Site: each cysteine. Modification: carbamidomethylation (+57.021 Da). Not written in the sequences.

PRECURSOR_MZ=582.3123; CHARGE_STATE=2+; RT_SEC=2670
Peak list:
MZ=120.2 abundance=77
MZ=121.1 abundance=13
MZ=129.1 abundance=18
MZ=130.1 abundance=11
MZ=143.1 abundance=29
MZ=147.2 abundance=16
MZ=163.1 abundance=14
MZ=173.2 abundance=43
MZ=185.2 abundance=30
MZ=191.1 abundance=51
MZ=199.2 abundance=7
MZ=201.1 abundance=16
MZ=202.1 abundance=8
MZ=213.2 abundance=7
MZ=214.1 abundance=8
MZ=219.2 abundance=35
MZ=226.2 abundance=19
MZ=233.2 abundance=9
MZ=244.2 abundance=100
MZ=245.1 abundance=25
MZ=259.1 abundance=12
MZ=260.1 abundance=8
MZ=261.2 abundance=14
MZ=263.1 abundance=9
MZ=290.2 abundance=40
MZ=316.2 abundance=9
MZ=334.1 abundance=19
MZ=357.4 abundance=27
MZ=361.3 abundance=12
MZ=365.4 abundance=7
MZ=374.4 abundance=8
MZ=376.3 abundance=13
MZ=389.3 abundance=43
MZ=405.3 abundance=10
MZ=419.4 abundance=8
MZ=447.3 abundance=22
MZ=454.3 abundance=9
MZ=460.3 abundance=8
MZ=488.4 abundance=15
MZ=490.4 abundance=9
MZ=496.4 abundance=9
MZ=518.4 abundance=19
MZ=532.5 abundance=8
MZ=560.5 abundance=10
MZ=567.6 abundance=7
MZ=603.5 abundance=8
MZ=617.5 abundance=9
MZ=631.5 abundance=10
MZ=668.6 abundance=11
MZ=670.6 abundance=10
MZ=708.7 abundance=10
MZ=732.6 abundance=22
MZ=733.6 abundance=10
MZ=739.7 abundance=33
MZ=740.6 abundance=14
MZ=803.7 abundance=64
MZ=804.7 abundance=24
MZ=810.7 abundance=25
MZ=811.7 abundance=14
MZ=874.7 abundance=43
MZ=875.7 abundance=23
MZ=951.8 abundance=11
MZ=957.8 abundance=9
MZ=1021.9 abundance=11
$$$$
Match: AAFAADM(ox)ILPK
Match probability: 0.99
Modified residues: oxidation on M7 | Formula: C53H86N12O15S | Precursor error: +3.8 ppm | Intensity explained: 43% | Backbone bonds with an ion: 8 of 10 | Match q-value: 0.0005 | Protein's organism: Sus scrofa | Observed mass: 1162.610 Da | Order taken from the database: M7-I8
Matched peaks: 244.2 y2, 120.2 immonium F, 803.7 y7, 874.7 y8, 290.2 b3, 143.1 b2, 357.4 y3, 804.7 y7 13C, 875.7 y8 13C, 732.6 y6, 226.2 y2-H2O, 129.1 y1-H2O, 147.2 y1, 361.3 b4, 733.6 y6 13C, 617.5 y5

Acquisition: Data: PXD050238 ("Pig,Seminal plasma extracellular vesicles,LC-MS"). The sample under study is from Sus scrofa domesticus. Extracellular vesicles isolated from seminal plasma by differential ultracentrifugation and 0.22 µm filtration; lysed in 8 M urea, reduced, alkylated, trypsin-digested by FASP; C18 nano-LC with 12-step separation on Orbitrap Fusion, data-dependent MS/MS. Sample conditions: strain: Yorkshire; material: seminal plasma extracellular vesicles; extract: ultracentrifugation-isolated vesicles, urea lysis, FASP trypsin digest. Digestion protease: trypsin. Data were collected with HCD fragmentation on Orbitrap Fusion. Low-resolution MS/MS; allow 0.5 m/z on fragment masses.